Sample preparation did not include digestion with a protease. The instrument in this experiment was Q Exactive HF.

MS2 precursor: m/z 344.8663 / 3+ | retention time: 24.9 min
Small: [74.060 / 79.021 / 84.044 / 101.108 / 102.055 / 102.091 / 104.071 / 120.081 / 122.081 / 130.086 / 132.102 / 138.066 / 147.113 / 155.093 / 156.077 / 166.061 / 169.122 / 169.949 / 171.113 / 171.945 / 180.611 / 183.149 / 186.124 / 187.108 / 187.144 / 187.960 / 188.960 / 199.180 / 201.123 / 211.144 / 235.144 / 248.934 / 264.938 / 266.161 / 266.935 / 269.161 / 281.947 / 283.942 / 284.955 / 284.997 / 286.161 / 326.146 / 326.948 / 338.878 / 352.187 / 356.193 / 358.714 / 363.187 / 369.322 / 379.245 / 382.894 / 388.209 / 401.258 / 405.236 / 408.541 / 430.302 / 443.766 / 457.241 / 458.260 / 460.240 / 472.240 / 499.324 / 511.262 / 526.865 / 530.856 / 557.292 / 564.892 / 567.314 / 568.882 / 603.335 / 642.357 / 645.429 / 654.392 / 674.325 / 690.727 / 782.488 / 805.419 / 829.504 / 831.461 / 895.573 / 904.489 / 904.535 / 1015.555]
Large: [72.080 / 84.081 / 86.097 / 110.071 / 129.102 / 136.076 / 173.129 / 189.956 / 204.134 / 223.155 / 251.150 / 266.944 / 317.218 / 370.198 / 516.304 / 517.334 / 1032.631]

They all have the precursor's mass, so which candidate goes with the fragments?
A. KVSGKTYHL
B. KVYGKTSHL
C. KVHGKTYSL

Option: B; peptide: KVYGKTSHL.

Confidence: 0.99
Identified fragments: 132.102 -> y1, 269.161 -> y2, 356.193 -> y3, 457.241 -> y4, 642.357 -> y6, 805.419 -> y7, 904.489 -> y8, 211.144 -> b2-NH3, 101.108 -> a1, 326.146 -> internal TSH, 72.080 -> imm V, 74.060 -> imm T, 84.081 -> imm K-NH3, 86.097 -> imm L/I, 110.071 -> imm H, 136.076 -> imm Y
Further peaks fit a co-eluting peptide: HIHKSLIGK [z=3] - 147.113 -> y1, 204.134 -> y2, 251.150 -> b2, 317.218 -> y3, 388.209 -> b3, 430.302 -> y4, 516.304 -> b4, 517.334 -> y5, 603.335 -> b5, 645.429 -> y6, 782.488 -> y7, 829.504 -> b7, 895.573 -> y8